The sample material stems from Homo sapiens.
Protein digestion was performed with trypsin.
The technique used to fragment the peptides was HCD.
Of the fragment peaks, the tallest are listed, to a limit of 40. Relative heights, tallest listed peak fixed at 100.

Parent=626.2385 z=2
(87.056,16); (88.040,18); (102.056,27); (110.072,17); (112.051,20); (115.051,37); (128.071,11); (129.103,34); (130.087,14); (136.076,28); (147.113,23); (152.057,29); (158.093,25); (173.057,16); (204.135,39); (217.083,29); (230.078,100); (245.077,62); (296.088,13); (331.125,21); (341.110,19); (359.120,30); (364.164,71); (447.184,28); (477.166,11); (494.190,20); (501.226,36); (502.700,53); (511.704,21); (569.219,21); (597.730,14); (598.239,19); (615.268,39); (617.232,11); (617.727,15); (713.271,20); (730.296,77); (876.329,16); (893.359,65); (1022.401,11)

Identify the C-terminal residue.
Lysine, K.

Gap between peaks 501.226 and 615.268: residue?
A gap of 114.042 fits asparagine (N), residue mass 114.043.

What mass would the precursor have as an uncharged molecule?
Computed: 1250.462 Da. Method: (m/z − 1.00728) × 2.

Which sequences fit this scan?
GGDEYDNHC(+57.02)GK
Match probability: 99%

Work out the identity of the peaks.
- a2, 87.056
- D immonium, 88.040
- E immonium, 102.056
- H immonium, 110.072
- b2, 115.051
- y1-H2O, 129.103
- y1-NH3, 130.087
- Y immonium, 136.076
- y1, 147.113
- internal-GD, 173.057
- y2, 204.135
- internal-DE-CO, 217.083
- b3, 230.078
- internal-DE, 245.077
- a4, 331.125
- b4-H2O, 341.110
- b4, 359.120
- y3, 364.164
- y7²⁺, 447.184
- y4, 501.226
- y8-H2O²⁺, 502.700
- y8²⁺, 511.704
- y9²⁺, 569.219
- y10²⁺, 597.730
- y5-NH3, 598.239
- y5, 615.268
- p-H2O²⁺, 617.232
- p-NH3²⁺, 617.727
- y6-NH3, 713.271
- y6, 730.296
- y7-NH3, 876.329
- y7, 893.359
- y8, 1022.401

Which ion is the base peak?
m/z 230.078 is b3: the first 3 residues (GGD), charge 1+.

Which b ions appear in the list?
b2, b3 and b4.

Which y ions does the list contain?
y1, y2, y3, y4, y5, y6, y7, y8, y9 and y10.

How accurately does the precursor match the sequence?
Against the calculated m/z of 626.2384, the error is +0.2 ppm.